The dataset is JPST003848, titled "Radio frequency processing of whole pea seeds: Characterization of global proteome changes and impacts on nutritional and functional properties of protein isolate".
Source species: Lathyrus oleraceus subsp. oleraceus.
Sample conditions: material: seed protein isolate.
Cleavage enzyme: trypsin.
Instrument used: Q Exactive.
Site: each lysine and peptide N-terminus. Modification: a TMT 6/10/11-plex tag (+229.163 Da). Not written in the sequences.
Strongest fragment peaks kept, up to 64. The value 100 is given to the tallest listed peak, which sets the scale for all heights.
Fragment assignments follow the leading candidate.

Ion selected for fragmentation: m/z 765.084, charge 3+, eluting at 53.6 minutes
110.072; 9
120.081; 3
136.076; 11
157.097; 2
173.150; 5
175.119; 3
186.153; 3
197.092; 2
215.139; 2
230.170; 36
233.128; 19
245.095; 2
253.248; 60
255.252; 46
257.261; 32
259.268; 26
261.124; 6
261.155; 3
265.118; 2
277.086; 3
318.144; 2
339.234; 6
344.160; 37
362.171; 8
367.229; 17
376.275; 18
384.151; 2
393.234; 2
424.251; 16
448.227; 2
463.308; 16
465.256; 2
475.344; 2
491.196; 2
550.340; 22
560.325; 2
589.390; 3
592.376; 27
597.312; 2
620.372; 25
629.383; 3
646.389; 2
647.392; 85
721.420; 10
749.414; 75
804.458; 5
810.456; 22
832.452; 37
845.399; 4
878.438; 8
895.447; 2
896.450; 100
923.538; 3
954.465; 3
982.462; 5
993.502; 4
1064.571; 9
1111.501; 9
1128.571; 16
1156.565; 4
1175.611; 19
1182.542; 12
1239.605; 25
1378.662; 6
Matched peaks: imm H = 110.072; imm Y = 136.076; internal TL = 215.139; intact tag = 230.170; internal PY-28 = 233.128; internal M[Oxidation]P = 245.095; internal PY = 261.124; b(3)^2+ = 261.155; internal YT = 265.118; internal EM[Oxidation] = 277.086; a(1) = 339.234; internal PYT-18 = 344.160; internal PYT = 362.171; b(1) = 367.229; y(1) = 376.275; b(2) = 424.251; y(2) = 463.308; y(3) = 550.340; a(4) = 592.376; b(4) = 620.372; y(4)-18 = 629.383; y(4) = 647.392; a(5) = 721.420; b(5) = 749.414; y(5) = 810.456; b(6)-64 = 832.452; b(6)-18 = 878.438; b(6) = 896.450; y(6) = 923.538; b(7) = 993.502; a(8) = 1128.571; b(8) = 1156.565; b(9)-18 = 1239.605
ID: HGPVEM[Oxidation]PYTLLYPSSK (confident)
Mods: oxidation on M6 | Intensity explained: 71% | Bonds covered: 14 of 15